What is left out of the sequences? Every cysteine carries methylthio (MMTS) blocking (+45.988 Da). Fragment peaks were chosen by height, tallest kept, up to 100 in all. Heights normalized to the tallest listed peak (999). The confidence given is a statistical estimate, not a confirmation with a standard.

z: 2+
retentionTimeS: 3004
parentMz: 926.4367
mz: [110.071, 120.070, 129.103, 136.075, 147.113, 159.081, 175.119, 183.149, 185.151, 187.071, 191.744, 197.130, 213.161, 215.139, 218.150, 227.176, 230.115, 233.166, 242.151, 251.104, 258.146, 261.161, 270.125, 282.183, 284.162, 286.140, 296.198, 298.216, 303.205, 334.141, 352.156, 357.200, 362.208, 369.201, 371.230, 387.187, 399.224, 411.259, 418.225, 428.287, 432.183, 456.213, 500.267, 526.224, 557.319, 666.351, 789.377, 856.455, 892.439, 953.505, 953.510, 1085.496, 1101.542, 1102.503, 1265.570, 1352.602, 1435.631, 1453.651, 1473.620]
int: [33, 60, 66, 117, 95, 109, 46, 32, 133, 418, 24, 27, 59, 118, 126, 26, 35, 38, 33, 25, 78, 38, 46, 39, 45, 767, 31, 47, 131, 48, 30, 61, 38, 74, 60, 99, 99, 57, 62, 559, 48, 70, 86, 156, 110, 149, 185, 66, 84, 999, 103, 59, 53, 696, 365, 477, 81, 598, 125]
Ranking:
1. GEVITSYCPANNEPIAK - confident
Elemental formula: C79H126N20O27S2
Theoretical neutral mass: 1850.8543 Da
Matched intensity: 73%
Backbone bonds with an ion: 11 of 16
From protein: Alpha-aminoadipic semialdehyde dehydrogenase (ALDH7A1, A0AAD8GKT7)
Order not shown by the fragments: G1-E2, A10-E13, P14-I15
Peak assignments: y1-H2O = 129.103; imm. Y = 136.075; y1 = 147.113; b2 = 187.071; int IT-H2O = 197.130; int VI = 213.161; int IT = 215.139; y2 = 218.150; int SY = 251.104; a3 = 258.146; int PIA = 282.183; b3 = 286.140; a4 = 371.230; b4 = 399.224; y4-NH3 = 411.259; y4 = 428.287; b5 = 500.267; int PANNE = 526.224; y8 = 856.455; y9 = 953.505; y10 = 1102.503; y11 = 1265.570; y12 = 1352.602; y13-H2O = 1435.631; y13 = 1453.651

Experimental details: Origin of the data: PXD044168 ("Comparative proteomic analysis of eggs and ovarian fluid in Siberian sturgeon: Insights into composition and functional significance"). The sample was prepared from Acipenser baerii. Peptides were produced with trypsin as the protease. Analysis was carried out on Orbitrap Exploris 480.